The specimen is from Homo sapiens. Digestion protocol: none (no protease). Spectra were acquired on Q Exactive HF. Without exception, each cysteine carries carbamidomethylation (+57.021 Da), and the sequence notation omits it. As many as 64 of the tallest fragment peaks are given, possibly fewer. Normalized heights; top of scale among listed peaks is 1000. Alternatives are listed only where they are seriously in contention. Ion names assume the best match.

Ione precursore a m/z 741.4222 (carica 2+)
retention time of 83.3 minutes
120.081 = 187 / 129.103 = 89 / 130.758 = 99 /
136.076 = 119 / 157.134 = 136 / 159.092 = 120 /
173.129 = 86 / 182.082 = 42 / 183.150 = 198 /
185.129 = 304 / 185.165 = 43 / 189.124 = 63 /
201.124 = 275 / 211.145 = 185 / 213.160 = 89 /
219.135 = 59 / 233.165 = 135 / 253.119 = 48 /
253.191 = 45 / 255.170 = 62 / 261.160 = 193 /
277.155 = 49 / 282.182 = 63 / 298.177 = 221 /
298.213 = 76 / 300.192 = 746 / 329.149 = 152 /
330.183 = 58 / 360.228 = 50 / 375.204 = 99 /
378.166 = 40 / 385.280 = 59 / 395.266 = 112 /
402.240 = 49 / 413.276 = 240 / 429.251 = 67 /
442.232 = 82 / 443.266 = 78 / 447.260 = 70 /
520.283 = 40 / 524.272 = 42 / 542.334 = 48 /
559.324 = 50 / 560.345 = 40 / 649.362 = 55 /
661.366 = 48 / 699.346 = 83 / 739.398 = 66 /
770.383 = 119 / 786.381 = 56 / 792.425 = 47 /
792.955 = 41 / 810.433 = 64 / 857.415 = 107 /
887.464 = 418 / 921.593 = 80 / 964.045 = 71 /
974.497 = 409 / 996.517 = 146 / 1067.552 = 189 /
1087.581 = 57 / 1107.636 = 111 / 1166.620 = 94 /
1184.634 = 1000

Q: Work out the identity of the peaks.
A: y(2) (189.124) | y(3) (375.204) | y(6) (661.366) | y(8) (887.464) | y(9) (974.497) | y(10) (1087.581) | y(11) (1184.634) | y(12)++ (649.362) | b(2) (185.129) | b(3) (298.213) | b(4) (395.266) | b(11) (1107.636) | y(11)-H2O (1166.620) | a(2) (157.134) | internal PLS (298.177) | internal PESK (442.232) | internal PLSPE (524.272) | internal PESKAW (699.346) | Imm-W (159.092)

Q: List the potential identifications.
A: ALLPLSPESKAWAV [0.99]

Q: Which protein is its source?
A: Receptor-type tyrosine-protein phosphatase zeta (PTPRZ1, P23471), residues 1529 to 1542.